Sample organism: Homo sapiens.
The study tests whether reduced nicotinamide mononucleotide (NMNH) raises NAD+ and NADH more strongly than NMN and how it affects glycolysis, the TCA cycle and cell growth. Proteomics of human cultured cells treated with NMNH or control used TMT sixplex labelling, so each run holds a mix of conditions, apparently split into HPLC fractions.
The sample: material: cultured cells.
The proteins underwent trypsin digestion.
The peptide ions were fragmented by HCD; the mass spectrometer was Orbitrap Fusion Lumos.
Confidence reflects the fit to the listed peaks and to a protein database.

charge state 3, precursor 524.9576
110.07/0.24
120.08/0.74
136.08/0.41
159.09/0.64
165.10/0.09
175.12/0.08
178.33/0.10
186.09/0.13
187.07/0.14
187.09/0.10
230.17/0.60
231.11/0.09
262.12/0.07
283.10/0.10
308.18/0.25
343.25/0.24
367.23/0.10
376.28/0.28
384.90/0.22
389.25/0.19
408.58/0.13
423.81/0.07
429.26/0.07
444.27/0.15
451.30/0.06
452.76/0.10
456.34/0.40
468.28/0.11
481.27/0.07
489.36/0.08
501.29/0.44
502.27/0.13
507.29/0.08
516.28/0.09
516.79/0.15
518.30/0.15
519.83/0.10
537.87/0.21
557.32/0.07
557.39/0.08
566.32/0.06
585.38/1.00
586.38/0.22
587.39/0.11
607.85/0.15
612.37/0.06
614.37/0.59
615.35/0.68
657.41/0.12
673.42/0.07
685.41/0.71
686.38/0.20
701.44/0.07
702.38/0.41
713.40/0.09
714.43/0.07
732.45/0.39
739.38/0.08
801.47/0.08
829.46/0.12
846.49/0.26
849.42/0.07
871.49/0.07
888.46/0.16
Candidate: [TMT6plex]-VDGIAWSPETRL
Probability correct: 99%
PTMs: a TMT 6/10/11-plex tag on the N-terminus
Elemental formula: C68[13C]4H114N17[15N]O21
Monoisotopic mass: 1571.8510 Da
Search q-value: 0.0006
From protein: Nucleoporin Nup37 (NUP37, Q8NFH4)
Residues: 75-86
Organism: Homo sapiens
Precursor neutral mass: 1571.851 Da
Order not shown by the fragments: V1-D2, T10-L12
Peak assignments: {"159.09": "Imm-W", "230.17": "intact tag", "308.18": "y5^2", "389.25": "y3", "444.27": "b2", "501.29": "b3", "518.30": "y4", "586.38": "a4", "614.37": "b4", "615.35": "y5", "685.41": "b5", "702.38": "y6", "871.49": "b6", "888.46": "y7"}